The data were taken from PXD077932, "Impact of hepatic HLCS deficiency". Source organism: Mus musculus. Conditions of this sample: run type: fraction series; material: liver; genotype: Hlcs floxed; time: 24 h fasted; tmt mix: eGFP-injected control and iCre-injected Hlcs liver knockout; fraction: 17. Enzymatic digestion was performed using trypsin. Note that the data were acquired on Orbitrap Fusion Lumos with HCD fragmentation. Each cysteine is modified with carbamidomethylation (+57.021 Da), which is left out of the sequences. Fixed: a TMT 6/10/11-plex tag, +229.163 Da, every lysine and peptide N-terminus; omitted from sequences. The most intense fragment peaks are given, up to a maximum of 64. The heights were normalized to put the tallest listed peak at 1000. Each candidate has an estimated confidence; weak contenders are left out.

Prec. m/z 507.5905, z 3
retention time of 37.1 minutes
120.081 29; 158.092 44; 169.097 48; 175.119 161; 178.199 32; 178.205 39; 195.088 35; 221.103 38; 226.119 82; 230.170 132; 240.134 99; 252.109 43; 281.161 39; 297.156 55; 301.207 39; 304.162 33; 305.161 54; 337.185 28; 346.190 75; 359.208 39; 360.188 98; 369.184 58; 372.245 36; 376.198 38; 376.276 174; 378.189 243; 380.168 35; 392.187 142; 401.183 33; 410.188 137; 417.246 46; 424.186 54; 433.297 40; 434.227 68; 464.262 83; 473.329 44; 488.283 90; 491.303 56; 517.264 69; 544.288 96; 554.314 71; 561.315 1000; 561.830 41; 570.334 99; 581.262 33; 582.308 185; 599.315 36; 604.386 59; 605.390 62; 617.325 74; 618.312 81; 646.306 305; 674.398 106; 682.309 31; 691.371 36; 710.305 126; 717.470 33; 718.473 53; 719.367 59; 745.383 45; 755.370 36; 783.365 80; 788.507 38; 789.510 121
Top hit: GM[+15.9949]M[+15.9949]EHIPAAFR
Assignment confidence: 99%
Chemical formula: C63[13C]4H106N17[15N]O18S2
Error: +1.2 ppm
Backbone bonds with an ion: 7 of 10
Protein match: Probable N-acetyltransferase family 8 member 5 (Nat8f5, Q9QXS8)
Position in protein: 24-34
Order not shown by the fragments: G1-M2, A8-F10
Ion assignments:
561.315  y5
646.306  b4-CH4SO
175.119  y1
230.170  tag ion
710.305  b4
674.398  y6
240.134  internal-PAA
544.288  y5-NH3
464.262  y4
783.365  b5-CH4SO
517.264  b3-CH4SO
434.227  b2
305.161  y2-NH3
424.186  b5++
158.092  y1-NH3
281.161  y5++
376.198  y3-NH3
581.262  b3
682.309  a4
120.081  imm(F)